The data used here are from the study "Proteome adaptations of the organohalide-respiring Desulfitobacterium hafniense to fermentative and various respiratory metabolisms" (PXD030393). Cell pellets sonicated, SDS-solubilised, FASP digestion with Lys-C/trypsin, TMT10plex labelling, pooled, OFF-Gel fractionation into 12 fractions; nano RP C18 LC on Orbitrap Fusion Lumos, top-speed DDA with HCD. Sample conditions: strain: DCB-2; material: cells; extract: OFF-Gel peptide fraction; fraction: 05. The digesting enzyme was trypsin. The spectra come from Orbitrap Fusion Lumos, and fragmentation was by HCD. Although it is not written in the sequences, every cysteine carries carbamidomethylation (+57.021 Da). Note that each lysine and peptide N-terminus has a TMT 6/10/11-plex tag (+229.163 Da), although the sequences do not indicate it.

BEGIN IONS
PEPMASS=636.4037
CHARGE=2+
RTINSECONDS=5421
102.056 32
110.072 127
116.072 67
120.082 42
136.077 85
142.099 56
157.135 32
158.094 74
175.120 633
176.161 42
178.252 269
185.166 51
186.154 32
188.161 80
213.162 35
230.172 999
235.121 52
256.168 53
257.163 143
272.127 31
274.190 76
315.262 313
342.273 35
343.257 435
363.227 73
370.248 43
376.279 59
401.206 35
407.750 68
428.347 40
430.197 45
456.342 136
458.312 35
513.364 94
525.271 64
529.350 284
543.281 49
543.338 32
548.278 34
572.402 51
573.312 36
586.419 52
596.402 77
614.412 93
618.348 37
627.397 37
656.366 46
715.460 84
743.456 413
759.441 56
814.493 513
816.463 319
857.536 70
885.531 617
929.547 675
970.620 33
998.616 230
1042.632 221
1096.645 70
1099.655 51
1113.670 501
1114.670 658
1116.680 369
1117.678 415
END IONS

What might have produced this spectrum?
ILGTEAALVR
Certainty: near certain

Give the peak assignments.
mz,ion
102.056,immonium E
158.094,y1-NH3
175.120,y1
185.166,int LV-CO
213.162,int LV
230.172,cleaved tag
256.168,int AAL
257.163,y2-NH3
272.127,int EAA
274.190,y2
315.262,a1
343.257,b1
370.248,y3-NH3
401.206,int LGTE
428.347,a2
456.342,b2
458.312,y4
513.364,b3
529.350,y5
586.419,a4
596.402,b4-H2O
614.412,b4
627.397,precursor-H2O 2+
715.460,a5
743.456,b5
759.441,y7
814.493,b6
816.463,y8
857.536,a7
885.531,b7
929.547,y9
970.620,a8
998.616,b8

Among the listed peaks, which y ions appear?
y1, y2, y4, y5, y7, y8 and y9.

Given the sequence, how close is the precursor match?
The error is +9.2 ppm relative to the theoretical m/z of 636.3979.

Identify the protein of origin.
Aluminium resistance family protein (Dhaf_2723, B8FWD7), residues 76 to 85.